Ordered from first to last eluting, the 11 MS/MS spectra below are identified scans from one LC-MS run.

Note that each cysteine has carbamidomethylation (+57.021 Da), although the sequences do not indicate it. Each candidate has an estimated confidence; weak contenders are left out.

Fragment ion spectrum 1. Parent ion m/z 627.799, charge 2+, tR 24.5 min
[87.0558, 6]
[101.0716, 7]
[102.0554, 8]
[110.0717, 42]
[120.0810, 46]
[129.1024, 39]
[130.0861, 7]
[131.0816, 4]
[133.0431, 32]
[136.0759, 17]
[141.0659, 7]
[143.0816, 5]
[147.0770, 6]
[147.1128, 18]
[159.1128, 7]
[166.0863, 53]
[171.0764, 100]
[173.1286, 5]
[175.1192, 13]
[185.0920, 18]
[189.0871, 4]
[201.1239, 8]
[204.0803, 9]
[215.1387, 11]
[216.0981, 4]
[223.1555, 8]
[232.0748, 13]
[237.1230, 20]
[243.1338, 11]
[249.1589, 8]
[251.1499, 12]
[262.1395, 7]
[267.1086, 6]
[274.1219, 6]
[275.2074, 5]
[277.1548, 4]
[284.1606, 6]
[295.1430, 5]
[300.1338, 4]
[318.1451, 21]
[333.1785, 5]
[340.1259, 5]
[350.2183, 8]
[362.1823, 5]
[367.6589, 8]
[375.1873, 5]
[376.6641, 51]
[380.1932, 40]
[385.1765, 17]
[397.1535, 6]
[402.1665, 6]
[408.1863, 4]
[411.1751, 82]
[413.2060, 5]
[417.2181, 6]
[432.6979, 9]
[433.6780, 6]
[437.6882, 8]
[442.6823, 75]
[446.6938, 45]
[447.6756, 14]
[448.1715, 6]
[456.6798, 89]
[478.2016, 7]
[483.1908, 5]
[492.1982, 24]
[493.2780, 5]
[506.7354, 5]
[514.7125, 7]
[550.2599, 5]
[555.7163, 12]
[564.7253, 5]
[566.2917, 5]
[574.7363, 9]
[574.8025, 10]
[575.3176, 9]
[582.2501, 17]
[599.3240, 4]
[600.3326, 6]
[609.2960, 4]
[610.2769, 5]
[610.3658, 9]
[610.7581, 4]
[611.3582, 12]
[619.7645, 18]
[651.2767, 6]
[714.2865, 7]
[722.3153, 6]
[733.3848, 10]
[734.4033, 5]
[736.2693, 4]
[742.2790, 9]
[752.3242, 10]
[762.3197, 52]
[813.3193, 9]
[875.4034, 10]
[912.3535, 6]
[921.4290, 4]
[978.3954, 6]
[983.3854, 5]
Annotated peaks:
y1 175.12
y6 762.32
y7 875.40
y8++ 506.74
b2 243.13
b3 380.19
b4 493.28
b3-H2O 362.18
a2 215.14
Imm-N 87.06
Imm-E 102.06
Imm-H 110.07
Imm-C(cam) 133.04
Best hit: LEHLPESNCR
Reliability: 0.90
Alternatives: nothing close
Modified residues: only the fixed ones; Elemental formula: C51H83N17O18S; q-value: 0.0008; Neutral mass: 1253.583 Da

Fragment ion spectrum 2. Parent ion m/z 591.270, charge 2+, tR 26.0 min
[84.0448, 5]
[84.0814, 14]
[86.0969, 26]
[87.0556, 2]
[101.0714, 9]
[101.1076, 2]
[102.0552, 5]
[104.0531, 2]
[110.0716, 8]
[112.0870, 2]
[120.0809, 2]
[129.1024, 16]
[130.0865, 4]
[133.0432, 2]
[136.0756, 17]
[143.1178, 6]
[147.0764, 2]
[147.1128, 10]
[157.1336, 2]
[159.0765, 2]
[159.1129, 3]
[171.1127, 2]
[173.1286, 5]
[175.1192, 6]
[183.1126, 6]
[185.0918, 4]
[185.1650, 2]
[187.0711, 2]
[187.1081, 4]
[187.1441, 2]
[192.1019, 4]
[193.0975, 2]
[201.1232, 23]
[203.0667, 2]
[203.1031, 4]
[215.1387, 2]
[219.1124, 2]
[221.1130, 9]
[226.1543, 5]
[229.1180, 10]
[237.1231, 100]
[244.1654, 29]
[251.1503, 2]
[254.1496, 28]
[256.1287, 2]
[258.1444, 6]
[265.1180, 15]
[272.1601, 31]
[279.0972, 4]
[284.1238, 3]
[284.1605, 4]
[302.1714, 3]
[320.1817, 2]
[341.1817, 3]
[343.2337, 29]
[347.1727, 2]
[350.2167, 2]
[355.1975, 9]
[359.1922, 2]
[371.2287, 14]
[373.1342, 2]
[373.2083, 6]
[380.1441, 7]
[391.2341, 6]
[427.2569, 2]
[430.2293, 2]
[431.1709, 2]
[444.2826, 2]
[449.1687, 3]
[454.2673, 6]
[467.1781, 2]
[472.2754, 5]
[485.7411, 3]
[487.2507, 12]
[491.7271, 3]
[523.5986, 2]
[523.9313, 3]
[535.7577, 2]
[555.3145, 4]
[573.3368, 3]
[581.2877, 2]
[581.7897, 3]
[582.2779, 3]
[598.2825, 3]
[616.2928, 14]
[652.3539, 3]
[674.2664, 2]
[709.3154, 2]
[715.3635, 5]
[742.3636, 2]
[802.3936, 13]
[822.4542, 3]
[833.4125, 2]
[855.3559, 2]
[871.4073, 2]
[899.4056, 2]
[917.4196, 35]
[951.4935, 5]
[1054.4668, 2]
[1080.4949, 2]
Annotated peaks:
y1 147.11
y2 244.17
y3 373.21
y4 430.23
y5 487.25
y6 616.29
y7 715.36
y8 802.39
y9 917.42
b2 265.12
b3 380.14
b4 467.18
y1-H2O 129.10
y1-NH3 130.09
y2-H2O 226.15
y3-H2O 355.20
y6-H2O 598.28
y9-H2O 899.41
b4-H2O 449.17
a2 237.12
int EG-CO 159.08
int SV-CO 159.11
int EG 187.07
int SV 187.11
int VE-CO 201.12
int DS 203.07
int VE 229.12
int YD 279.10
int GEP 284.12
int EGGE 373.13
Imm-E-H2O 84.04
Imm-K-NH3 84.08
Imm-K 101.11
Imm-E 102.06
Imm-Y 136.08
Best hit: TYDSVEGGEPK
Reliability: 0.99
Alternatives: nothing close
Modified residues: none; Elemental formula: C50H76N12O21; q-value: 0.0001; Neutral mass: 1180.525 Da

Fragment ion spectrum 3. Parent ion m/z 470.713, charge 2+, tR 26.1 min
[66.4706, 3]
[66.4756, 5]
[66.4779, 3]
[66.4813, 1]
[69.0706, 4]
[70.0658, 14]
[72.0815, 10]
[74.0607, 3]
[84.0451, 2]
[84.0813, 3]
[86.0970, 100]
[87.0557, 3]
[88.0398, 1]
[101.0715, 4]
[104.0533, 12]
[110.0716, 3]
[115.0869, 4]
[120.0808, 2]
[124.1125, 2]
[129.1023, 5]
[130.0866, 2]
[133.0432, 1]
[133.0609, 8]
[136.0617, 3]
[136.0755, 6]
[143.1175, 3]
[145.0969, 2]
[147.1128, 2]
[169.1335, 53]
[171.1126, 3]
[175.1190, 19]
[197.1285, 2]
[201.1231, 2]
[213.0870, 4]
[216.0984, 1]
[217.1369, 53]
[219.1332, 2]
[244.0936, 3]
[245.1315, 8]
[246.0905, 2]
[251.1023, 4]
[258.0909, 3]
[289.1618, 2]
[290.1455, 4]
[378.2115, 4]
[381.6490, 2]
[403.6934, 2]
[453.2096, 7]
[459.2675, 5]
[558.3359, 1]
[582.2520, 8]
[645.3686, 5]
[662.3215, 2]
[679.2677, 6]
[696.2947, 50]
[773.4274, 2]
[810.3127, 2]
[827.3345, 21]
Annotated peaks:
y1 175.12
y2 290.15
y3 453.21
y4 582.25
y5 696.29
y6 827.33
b2 245.13
y5-NH3 679.27
y6-NH3 810.31
a2 217.14
int NE-CO 216.10
int NE 244.09
int MN 246.09
Imm-E-H2O 84.05
Imm-L/I 86.10
Imm-N 87.06
Imm-D 88.04
Imm-M 104.05
Imm-Y 136.08
Best hit: IMNEYDR
Reliability: 0.99
Alternatives: nothing close
Modified residues: none; Elemental formula: C39H61N11O14S; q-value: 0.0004; Neutral mass: 939.411 Da

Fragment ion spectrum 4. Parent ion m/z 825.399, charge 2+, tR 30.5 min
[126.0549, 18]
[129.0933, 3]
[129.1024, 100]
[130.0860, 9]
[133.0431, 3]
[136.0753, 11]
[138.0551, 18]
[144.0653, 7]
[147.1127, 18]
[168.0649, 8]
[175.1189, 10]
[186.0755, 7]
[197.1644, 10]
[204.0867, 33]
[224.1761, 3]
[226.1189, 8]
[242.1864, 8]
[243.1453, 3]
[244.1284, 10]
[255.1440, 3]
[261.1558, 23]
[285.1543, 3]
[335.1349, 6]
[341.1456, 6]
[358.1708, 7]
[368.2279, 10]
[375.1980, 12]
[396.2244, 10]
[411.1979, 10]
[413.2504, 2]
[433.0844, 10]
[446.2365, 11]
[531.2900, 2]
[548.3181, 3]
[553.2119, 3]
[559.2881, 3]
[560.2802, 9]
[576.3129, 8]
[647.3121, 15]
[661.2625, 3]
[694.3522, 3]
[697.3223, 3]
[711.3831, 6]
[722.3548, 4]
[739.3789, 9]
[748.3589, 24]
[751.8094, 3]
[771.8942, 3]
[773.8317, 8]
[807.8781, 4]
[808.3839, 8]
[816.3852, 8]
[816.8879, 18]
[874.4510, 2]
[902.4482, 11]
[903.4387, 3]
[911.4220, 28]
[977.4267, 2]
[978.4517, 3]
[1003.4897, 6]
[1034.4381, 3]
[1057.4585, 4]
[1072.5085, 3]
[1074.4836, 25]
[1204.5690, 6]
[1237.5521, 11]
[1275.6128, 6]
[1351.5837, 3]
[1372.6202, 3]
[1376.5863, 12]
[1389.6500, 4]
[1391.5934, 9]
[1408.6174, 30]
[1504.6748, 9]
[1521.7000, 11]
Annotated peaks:
y1 147.11
y2 261.16
y3 375.20
y4 446.24
y5 560.28
y6 647.31
y7 748.36
y8 911.42
y9 1074.48
y10 1237.55
y11 1351.58
y12 1408.62
y13 1521.70
b2 242.19
b4 413.25
b5 576.31
b6 739.38
b7 902.45
b8 1003.49
b10 1204.57
b11 1275.61
b12 1389.65
y1-H2O 129.10
y1-NH3 130.09
y2-H2O 243.15
y2-NH3 244.13
y3-NH3 358.17
y9-NH3 1057.46
y12-NH3 1391.59
y13-NH3 1504.67
b2-H2O 224.18
b4-NH3 396.22
b5-NH3 559.29
b6-NH3 722.35
b9-H2O 1072.51
b12-NH3 1372.62
a5 548.32
a6 711.38
a7 874.45
prec-NH3++ 816.89
int IGN 285.15
int GNY 335.13
Imm-Y 136.08
Best hit: KIGNYYYTSNANNK
Reliability: 0.99
Alternatives: nothing close
Modified residues: none; Elemental formula: C73H108N20O24; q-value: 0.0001; Neutral mass: 1648.783 Da

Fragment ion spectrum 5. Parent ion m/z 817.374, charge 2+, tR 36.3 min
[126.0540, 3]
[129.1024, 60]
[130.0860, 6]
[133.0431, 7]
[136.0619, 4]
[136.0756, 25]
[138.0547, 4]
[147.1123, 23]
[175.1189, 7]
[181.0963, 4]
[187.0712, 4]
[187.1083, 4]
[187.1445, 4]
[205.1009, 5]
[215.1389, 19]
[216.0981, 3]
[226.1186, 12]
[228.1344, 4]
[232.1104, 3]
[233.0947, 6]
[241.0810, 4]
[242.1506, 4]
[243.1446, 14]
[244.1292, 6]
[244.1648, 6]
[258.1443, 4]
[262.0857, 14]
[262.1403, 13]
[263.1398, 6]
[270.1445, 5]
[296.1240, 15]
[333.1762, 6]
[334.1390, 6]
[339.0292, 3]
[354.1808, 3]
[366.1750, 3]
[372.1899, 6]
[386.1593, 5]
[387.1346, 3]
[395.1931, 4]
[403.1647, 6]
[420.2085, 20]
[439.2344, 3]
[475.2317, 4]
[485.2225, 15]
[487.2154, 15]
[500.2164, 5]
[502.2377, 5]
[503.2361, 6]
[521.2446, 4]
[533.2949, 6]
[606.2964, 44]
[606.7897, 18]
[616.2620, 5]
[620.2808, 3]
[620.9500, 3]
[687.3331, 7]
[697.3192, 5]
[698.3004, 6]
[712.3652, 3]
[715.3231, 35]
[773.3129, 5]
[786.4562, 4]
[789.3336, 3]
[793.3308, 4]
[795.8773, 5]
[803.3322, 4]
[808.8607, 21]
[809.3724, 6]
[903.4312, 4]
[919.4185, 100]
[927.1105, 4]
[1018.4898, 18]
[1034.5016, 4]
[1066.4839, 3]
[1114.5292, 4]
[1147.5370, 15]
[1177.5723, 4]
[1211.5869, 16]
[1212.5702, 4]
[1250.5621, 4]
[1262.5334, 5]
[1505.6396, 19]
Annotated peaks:
y1 147.11
y2 262.14
y3 333.18
y4 420.21
y5 533.29
y8 919.42
y9 1018.49
y10 1147.54
y13 1505.64
b2 243.14
b3 372.19
b4 487.22
b5 616.26
b6 715.32
y1-H2O 129.10
y1-NH3 130.09
y2-H2O 244.13
b2-NH3 226.12
b3-H2O 354.18
b6-H2O 697.32
b6-NH3 698.30
a6 687.33
prec-NH3++ 808.86
int AD 187.07
int PCE 387.13
int CEL 403.16
int PCEL 500.22
Imm-C(cam) 133.04
Best hit: KNEDEVPCELSADK
Reliability: 0.99
Alternatives: nothing close
Modified residues: only the fixed ones; Elemental formula: C66H108N18O28S; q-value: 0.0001; Neutral mass: 1632.733 Da

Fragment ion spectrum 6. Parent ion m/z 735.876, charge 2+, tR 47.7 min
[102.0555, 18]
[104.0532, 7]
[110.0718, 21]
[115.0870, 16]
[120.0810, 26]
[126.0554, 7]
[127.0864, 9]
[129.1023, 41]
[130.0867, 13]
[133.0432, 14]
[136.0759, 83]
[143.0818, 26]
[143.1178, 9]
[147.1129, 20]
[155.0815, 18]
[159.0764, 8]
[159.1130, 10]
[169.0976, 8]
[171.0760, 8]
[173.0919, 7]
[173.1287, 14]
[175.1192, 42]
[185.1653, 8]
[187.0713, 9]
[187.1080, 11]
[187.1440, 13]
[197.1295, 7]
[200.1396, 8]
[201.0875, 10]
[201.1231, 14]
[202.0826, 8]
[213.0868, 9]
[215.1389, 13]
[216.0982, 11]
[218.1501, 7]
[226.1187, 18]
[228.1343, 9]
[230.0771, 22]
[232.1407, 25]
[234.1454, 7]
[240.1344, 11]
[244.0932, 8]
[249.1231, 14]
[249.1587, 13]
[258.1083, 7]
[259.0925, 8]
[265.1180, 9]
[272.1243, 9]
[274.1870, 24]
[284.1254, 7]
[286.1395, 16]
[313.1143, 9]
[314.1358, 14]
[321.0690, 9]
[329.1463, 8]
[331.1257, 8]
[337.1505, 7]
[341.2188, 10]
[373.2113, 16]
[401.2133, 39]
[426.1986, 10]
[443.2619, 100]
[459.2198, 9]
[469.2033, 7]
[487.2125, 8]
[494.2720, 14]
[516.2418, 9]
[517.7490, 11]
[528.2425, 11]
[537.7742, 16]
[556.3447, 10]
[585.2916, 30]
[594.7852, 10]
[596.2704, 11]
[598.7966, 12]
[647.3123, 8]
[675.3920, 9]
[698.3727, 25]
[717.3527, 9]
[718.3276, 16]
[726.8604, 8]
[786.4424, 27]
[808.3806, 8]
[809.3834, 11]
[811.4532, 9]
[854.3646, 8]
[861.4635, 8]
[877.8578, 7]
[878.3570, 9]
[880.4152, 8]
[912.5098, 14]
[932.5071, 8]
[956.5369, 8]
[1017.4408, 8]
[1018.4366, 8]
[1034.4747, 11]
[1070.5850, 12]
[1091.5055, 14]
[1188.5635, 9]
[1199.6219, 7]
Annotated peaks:
y1 147.11
y2 218.15
y4 443.26
y5 556.34
y7 786.44
y9 956.54
y10 1070.59
y11 1199.62
b2 143.08
b3 272.12
y1-H2O 129.10
y1-NH3 130.09
y2-H2O 200.14
y2-NH3 201.12
a2 115.09
Imm-E 102.06
Best hit: AAEENGLTEIPQAK
Reliability: 0.99
Alternatives: nothing close
Modified residues: none; Elemental formula: C62H103N17O24; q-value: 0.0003; Neutral mass: 1469.737 Da

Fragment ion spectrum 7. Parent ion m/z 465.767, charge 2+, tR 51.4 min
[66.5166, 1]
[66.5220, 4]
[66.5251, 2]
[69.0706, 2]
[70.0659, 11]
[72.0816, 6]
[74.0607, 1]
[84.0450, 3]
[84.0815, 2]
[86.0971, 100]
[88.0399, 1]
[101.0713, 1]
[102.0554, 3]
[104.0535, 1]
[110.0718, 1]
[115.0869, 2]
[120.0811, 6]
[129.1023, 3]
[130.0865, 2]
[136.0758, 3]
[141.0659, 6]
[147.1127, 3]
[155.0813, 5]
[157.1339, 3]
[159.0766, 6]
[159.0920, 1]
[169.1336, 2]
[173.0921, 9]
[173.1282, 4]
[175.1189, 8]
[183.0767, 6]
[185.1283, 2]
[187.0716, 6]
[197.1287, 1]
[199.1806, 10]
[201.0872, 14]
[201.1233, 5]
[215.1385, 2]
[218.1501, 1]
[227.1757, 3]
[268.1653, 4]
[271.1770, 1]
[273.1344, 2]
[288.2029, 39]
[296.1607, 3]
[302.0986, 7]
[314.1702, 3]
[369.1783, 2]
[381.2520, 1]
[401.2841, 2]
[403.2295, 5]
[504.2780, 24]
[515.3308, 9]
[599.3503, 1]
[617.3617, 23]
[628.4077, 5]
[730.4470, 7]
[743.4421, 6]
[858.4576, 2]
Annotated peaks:
y1 175.12
y2 288.20
y3 403.23
y4 504.28
y5 617.36
y6 730.45
b2 201.09
b3 314.17
y2-NH3 271.18
y5-H2O 599.35
b2-H2O 183.08
b3-H2O 296.16
a1 102.06
a2 173.09
int AI-CO 157.13
int AI 185.13
int IT-H2O 197.13
int II-CO 199.18
int IT 215.14
int II 227.18
Imm-T 74.06
Imm-E-H2O 84.05
Imm-L/I 86.10
Imm-D 88.04
Best hit: EAIITDLR
Reliability: 0.99
Alternatives: nothing close
Modified residues: none; Elemental formula: C40H71N11O14; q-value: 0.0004; Neutral mass: 929.519 Da

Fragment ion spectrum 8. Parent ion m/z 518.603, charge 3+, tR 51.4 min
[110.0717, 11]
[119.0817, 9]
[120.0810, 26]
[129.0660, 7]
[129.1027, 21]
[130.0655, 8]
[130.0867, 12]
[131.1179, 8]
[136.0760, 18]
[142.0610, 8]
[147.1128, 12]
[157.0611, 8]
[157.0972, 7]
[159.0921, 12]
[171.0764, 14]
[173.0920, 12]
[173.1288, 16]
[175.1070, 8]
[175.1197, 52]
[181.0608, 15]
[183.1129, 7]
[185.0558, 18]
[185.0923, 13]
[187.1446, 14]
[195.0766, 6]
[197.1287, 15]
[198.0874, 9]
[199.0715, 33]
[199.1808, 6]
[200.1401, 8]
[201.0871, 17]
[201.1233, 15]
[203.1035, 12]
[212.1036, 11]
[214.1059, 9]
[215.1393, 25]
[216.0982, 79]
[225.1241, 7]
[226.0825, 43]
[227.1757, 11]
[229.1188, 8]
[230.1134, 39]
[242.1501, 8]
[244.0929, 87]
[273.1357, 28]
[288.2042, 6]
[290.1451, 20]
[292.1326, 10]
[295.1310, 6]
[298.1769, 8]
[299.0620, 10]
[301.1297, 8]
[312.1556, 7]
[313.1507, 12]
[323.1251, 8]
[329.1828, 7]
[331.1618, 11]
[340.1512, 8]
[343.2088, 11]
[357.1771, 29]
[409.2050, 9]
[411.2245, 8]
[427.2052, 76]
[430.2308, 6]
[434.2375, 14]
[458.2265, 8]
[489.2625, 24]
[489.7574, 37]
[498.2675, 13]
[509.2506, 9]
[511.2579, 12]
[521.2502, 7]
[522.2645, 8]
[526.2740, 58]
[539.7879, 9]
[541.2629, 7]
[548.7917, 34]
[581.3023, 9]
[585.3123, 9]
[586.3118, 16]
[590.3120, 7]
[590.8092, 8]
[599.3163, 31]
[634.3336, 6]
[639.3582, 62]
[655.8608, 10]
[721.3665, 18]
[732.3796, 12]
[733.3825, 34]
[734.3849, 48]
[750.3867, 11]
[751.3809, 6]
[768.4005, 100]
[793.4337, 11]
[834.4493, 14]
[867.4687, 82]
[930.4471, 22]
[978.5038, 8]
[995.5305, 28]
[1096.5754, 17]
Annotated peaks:
y1 175.12
y2 290.15
y3 427.21
y3++ 214.11
y4 526.27
y5 639.36
y6 768.40
y7 867.47
y7++ 434.24
y8 995.53
y8++ 498.27
y9 1096.58
y9++ 548.79
y10++ 599.32
y11++ 655.86
b2 244.09
b3 357.18
b4 458.23
y4-NH3 509.25
y6-H2O 750.39
y6-NH3 751.38
y8-NH3 978.50
y8-H2O++ 489.26
y8-NH3++ 489.76
y9-H2O++ 539.79
y10-H2O++ 590.31
b2-H2O 226.08
b3-NH3 340.15
b5-H2O 541.26
a2 216.10
a3 329.18
a4 430.23
int TT-CO 175.11
int TT-H2O 185.09
int LT-CO 187.14
int LT-H2O 197.13
int VE-CO 201.12
int TT 203.10
int TQ-H2O 212.10
int LT 215.14
int VE 229.12
int TQ 230.11
int TTQ-H2O 313.15
int TTQ 331.16
Imm-H 110.07
y10-H2O++ isotope 590.81
Best hit: NELTTQVELVHDR
Reliability: 0.99
Alternatives: nothing close
Modified residues: none; Elemental formula: C65H108N20O24; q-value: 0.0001; Neutral mass: 1552.787 Da

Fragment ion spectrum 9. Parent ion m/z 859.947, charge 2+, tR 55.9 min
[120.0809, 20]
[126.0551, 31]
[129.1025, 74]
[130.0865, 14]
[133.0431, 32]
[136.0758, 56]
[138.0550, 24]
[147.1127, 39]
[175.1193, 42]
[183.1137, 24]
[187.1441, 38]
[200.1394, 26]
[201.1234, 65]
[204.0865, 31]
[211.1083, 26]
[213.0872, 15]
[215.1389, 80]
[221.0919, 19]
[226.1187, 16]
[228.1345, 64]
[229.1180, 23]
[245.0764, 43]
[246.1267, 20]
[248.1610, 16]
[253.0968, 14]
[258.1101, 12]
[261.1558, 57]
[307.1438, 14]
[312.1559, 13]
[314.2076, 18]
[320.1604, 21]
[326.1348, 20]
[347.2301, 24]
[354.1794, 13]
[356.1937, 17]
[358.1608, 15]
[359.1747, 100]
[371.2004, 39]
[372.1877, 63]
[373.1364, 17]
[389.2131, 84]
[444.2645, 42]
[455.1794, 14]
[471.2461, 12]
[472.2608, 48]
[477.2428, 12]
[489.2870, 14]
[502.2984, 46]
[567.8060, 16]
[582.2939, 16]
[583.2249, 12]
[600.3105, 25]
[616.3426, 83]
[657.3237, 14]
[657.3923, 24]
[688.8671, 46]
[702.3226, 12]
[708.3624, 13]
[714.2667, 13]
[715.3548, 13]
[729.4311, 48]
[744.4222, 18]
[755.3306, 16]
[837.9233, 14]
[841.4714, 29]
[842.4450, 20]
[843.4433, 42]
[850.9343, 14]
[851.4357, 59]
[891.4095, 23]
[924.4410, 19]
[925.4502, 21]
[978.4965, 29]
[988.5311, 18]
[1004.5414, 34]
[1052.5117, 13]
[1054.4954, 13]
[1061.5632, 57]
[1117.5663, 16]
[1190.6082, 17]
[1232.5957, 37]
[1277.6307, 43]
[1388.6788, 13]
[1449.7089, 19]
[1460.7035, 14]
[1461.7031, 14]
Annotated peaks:
y1 147.11
y2 248.16
y3 347.23
y6 657.39
y7 744.42
y9 1004.54
y10 1061.56
y11 1190.61
y12 1277.63
b2 215.14
b3 314.21
b7 715.35
y1-H2O 129.10
y1-NH3 130.09
y13-NH3 1388.68
a2 187.14
prec-NH3++ 851.44
Imm-Y 136.08
Best hit: TLVQSEGPYSPNVVTK
Reliability: 0.90
Alternatives: nothing close
Modified residues: none; Elemental formula: C76H123N19O26; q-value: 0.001; Neutral mass: 1717.879 Da

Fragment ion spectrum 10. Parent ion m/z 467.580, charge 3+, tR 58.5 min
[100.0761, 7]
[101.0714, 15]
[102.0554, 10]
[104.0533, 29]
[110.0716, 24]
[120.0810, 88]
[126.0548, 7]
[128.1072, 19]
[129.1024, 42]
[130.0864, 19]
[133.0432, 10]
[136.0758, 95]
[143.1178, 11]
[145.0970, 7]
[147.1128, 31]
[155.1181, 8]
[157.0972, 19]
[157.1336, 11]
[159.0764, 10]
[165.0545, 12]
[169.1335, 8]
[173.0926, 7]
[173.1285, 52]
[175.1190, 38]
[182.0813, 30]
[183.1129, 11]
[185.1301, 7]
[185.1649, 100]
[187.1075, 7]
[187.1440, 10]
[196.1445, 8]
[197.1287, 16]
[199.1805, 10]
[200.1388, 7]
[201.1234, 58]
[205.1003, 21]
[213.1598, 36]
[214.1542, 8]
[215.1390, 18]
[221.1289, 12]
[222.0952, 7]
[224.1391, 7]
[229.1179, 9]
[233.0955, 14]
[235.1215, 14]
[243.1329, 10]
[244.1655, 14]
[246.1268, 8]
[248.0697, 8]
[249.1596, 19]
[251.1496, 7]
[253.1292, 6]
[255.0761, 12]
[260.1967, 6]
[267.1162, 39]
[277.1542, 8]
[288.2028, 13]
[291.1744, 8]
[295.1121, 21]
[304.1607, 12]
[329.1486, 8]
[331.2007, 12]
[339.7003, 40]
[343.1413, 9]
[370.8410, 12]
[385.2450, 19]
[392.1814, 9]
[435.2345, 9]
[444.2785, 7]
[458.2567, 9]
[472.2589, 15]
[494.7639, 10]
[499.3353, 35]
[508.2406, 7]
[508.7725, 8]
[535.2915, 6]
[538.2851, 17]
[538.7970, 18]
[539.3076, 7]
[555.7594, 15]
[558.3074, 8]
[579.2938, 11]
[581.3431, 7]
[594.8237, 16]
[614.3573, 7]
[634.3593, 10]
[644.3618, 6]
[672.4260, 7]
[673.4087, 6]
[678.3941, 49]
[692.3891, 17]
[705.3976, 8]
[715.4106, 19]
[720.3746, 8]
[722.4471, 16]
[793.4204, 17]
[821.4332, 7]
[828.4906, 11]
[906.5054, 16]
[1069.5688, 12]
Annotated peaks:
y1 147.11
y2 244.17
y3 331.20
y4 444.28
y5 581.34
y5++ 291.17
y6 678.39
y6++ 339.70
y7 793.42
y8 906.51
y9 1069.57
y9++ 535.29
b2 201.12
y1-H2O 129.10
y1-NH3 130.09
y3-H2O++ 157.10
b2-H2O 183.11
a2 173.13
int YLD 392.18
int PHLS 435.23
Imm-M 104.05
Imm-H 110.07
Imm-Y 136.08
Best hit: VTMYLDPHLSPK
Reliability: 0.99
Alternatives: nothing close
Modified residues: none; Elemental formula: C64H101N15O18S; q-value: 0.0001; Neutral mass: 1399.718 Da

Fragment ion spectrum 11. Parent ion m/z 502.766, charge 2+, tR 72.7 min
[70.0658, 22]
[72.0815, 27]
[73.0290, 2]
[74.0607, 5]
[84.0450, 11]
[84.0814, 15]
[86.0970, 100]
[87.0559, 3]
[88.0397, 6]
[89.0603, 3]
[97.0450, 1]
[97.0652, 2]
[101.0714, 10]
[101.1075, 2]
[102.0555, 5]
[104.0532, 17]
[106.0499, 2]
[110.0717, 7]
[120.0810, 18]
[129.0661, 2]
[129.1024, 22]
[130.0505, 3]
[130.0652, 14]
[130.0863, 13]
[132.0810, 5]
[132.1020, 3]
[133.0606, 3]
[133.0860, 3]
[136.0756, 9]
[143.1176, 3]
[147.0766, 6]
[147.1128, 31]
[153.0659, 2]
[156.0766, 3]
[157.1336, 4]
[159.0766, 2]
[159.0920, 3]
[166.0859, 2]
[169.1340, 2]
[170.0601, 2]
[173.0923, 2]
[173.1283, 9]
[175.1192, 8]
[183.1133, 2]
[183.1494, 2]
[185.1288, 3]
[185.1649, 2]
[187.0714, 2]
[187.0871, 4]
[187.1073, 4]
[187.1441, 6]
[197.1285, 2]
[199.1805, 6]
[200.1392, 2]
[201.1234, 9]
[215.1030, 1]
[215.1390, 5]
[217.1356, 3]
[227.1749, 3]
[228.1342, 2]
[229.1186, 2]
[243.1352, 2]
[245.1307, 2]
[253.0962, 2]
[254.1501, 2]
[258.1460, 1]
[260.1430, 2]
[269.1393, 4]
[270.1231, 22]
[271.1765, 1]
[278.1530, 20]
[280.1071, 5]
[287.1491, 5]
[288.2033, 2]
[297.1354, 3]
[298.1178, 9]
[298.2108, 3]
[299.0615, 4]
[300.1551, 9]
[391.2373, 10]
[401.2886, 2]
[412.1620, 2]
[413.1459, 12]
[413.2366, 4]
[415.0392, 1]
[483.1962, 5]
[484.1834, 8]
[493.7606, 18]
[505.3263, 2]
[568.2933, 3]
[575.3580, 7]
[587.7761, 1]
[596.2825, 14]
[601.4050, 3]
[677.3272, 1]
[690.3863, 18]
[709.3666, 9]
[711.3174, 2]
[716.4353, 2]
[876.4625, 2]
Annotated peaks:
y1 147.11
y2 278.15
y3 391.24
y5 575.36
y6 690.39
y7 876.46
y1-H2O 129.10
y1-NH3 130.09
y2-H2O 260.14
b2-H2O 297.14
b2-NH3 298.12
b3-H2O 412.16
b3-NH3 413.15
b4-H2O 483.20
b4-NH3 484.18
b5-H2O 596.28
b6-H2O 709.37
a1 101.07
a2 287.15
prec-H2O++ 493.76
int AL-CO 157.13
int DA-CO 159.08
int AL 185.13
int DA 187.07
int LL-CO 199.18
int LM-CO 217.14
int LL 227.17
int LM 245.13
int ALL 298.21
int DAL 300.16
int DALL 413.24
Imm-Q-NH3 84.05
Imm-K-NH3 84.08
Imm-L/I 86.10
Imm-D 88.04
Imm-K 101.11
Imm-M 104.05
Imm-W 159.09
Best hit: QWDALLMK
Reliability: 0.99
Alternatives: nothing close
Modified residues: none; Elemental formula: C46H73N11O12S; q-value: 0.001; Neutral mass: 1003.517 Da

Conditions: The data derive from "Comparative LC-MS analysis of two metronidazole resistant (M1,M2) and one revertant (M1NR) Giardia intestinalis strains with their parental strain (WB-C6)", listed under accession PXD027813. The origin of the sample is Giardia lamblia ATCC 50803. Digest: trypsin. Instrument: Q Exactive Plus (fragmentation by HCD).